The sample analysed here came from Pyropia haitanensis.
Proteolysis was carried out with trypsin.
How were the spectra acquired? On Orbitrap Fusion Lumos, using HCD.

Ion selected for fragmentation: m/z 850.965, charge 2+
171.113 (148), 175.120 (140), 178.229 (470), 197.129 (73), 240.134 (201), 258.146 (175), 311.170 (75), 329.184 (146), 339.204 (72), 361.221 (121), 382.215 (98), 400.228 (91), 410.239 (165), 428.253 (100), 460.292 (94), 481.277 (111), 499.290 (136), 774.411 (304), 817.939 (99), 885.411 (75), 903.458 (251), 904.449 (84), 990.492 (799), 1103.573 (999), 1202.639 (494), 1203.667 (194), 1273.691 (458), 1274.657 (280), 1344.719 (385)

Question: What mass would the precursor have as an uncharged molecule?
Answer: (m/z − 1.00728) × 2 = 1699.915 Da.

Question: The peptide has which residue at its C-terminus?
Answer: It is arginine (R).

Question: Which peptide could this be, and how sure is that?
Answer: VASVAAVLSEGQEVSVR (99%)

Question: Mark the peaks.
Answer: y1 +R (175.120), y3 +SV (361.221), y4 +V (460.292), y7 +GQE (774.411), y8 +E (903.458), y9 +S (990.492), y10 +L (1103.573), y11 +V (1202.639), y12 +A (1273.691), y13 +A (1344.719), b2 +VA (171.113), b3 +S (258.146), b5 +VA (428.253), b6 +A (499.290), b3-H2O (240.134), b4-H2O (339.204), b5-H2O (410.239), b6-H2O (481.277), int(ASVA) (329.184)